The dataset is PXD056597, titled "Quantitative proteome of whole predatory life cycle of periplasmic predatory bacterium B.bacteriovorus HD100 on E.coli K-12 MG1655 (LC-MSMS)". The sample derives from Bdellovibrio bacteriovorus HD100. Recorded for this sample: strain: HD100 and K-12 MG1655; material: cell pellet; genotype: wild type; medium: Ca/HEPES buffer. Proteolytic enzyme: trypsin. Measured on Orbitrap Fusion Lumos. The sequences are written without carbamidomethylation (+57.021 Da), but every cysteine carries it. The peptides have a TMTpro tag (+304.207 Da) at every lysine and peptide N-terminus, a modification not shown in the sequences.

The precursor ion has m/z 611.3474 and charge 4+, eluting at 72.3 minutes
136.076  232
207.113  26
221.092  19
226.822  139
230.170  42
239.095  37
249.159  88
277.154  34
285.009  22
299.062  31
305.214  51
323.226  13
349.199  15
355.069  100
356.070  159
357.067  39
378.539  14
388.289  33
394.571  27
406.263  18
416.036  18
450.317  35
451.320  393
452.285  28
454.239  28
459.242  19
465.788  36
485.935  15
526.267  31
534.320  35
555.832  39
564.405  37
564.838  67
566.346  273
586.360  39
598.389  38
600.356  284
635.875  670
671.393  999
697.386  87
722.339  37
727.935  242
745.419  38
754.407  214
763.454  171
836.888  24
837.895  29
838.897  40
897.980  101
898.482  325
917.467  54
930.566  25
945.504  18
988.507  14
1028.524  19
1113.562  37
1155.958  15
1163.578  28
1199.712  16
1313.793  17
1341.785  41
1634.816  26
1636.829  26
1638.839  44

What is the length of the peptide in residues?
Length: 17 residues.

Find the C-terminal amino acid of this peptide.
Lysine, K.

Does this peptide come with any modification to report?
No modifications to list.

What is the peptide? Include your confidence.
RIINEPTAAALAYGMDK [0.99]

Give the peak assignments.
451.320 = y1 | 566.346 = y2 | 697.386 = y3 | 349.199 = y3(2+) | 754.407 = y4 | 917.467 = y5 | 459.242 = y5(2+) | 988.507 = y6 | 930.566 = b5 | 465.788 = b5(2+) | 564.838 = b7(2+) | 1199.712 = b8 | 600.356 = b8(2+) | 635.875 = b9(2+) | 1341.785 = b10 | 671.393 = b10(2+) | 727.935 = b11(2+) | 763.454 = b12(2+) | 555.832 = b7-H2O(2+) | 1313.793 = a10 | 221.092 = internal YG | 136.076 = imm(Y) | 305.214 = cleaved tag

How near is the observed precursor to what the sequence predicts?
Error in ppm: +0.3 (calculated m/z 611.3472).